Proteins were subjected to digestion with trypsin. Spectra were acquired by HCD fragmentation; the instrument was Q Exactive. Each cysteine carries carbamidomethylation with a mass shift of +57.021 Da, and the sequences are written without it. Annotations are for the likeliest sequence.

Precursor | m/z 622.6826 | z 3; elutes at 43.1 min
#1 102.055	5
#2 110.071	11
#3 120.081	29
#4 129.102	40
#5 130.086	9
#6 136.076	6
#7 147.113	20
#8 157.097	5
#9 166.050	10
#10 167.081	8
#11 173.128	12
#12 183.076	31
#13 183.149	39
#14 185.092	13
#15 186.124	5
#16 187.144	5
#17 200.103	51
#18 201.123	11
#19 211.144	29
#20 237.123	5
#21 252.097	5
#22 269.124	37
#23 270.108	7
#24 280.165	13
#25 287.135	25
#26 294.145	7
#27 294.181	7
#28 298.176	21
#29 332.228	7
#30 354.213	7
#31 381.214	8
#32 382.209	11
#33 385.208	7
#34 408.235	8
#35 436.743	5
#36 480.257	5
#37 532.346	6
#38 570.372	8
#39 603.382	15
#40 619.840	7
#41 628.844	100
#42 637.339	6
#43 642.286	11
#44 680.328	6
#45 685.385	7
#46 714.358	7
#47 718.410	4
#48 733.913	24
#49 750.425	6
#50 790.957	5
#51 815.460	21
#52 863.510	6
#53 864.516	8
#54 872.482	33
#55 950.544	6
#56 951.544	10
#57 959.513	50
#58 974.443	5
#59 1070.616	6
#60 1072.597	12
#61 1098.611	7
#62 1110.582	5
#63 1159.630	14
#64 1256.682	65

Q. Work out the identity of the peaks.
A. 147.113 y1 | 332.228 y3 | 532.346 y5 | 603.382 y6 | 718.410 y7 | 815.460 y8 | 408.235 y8++ | 872.482 y9 | 436.743 y9++ | 959.513 y10 | 480.257 y10++ | 1072.597 y11 | 1159.630 y12 | 1256.682 y13 | 628.844 y13++ | 685.385 y14++ | 733.913 y15++ | 200.103 b2 | 287.135 b3 | 129.102 y1-H2O | 130.086 y1-NH3 | 619.840 y13-H2O++ | 183.076 b2-NH3 | 269.124 b3-H2O | 270.108 b3-NH3 | 382.209 b4-H2O | 157.097 int(PS-CO) | 167.081 int(PS-H2O) | 173.128 int(SL-CO) | 183.149 int(LP-CO) | 185.092 int(PS) | 186.124 int(GK) | 201.123 int(SL) | 211.144 int(LP) | 280.165 int(SLP-H2O) | 298.176 int(SLP) | 385.208 int(PSLS)

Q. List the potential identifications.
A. AQSLPLPSLSGPDASLGKK (very high)